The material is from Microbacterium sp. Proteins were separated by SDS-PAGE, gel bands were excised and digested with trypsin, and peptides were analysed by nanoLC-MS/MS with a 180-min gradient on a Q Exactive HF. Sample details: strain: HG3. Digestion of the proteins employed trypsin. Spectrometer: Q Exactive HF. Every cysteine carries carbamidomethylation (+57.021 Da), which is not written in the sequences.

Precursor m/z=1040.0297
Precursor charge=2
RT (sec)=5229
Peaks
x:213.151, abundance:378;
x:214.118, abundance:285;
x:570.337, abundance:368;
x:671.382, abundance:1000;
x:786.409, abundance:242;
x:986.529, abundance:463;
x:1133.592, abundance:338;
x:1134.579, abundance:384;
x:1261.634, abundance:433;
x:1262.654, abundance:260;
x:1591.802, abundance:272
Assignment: AAAAGFDTLQFTVDTPVAGAR (90%)
Precursor error: +0.8 ppm
Explained intensity: 61%
Backbone bonds with an ion: 6 of 20
Stretches of unproven order: A4-Q10, T12-V13, P16-R21
Matched peaks:
671.382 y7
986.529 y10
570.337 y6
1133.592 y11
214.118 b3
786.409 y8